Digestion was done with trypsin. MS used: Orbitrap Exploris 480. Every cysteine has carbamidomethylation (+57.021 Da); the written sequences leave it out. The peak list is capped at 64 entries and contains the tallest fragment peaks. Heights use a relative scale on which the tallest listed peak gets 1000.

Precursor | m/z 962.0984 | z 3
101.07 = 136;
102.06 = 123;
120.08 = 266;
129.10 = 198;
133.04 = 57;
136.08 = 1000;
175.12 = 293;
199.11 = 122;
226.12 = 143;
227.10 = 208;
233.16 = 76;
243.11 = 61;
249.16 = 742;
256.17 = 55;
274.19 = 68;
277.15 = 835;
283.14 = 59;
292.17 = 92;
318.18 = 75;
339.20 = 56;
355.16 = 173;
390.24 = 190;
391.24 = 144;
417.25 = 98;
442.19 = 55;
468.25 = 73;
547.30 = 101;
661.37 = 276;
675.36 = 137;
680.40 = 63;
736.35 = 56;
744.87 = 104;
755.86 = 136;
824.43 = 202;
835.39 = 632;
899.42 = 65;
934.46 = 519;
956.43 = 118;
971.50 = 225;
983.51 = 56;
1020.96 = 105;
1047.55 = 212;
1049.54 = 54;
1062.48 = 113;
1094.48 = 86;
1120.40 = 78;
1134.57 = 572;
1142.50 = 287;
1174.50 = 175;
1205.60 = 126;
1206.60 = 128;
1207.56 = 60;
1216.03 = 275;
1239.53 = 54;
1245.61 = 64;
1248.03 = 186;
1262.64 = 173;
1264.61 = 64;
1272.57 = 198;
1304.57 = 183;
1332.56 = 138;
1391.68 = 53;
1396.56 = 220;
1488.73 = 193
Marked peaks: 101.07 is Q immonium, 102.06 is E immonium, 120.08 is F immonium, 133.04 is C(cam) immonium, 136.08 is Y immonium, 175.12 is y(1), 199.11 is PE-CO internal, 227.10 is PE internal, 249.16 is a(2), 274.19 is y(2), 277.15 is b(2), 355.16 is PEQ internal, 390.24 is b(3), 442.19 is PEQS internal, 547.30 is y(4), 675.36 is y(5), 736.35 is y(12)-NH3²⁺, 744.87 is y(12)²⁺, 835.39 is y(6), 899.42 is y(15)²⁺, 934.46 is y(7), 956.43 is y(16)²⁺, 1020.96 is y(17)²⁺, 1047.55 is y(8), 1062.48 is y(18)-CH4SO²⁺, 1094.48 is y(18)²⁺, 1134.57 is y(9), 1174.50 is b(9), 1216.03 is y(20)-CH4SO²⁺, 1245.61 is y(10)-NH3, 1248.03 is y(20)²⁺, 1262.64 is y(10), 1272.57 is y(21)-CH4SO²⁺, 1304.57 is y(21)²⁺, 1332.56 is b(11)-CH4SO, 1391.68 is y(11), 1396.56 is b(11), 1488.73 is y(12)
Peptide: YLLFCM[Oxidation]ENSAEPEQSLVCQCLVR with a sodium ion in place of a proton (+21.982 Da) (unlocalised) (prob. 0.90)
Observed mass: 2883.273 Da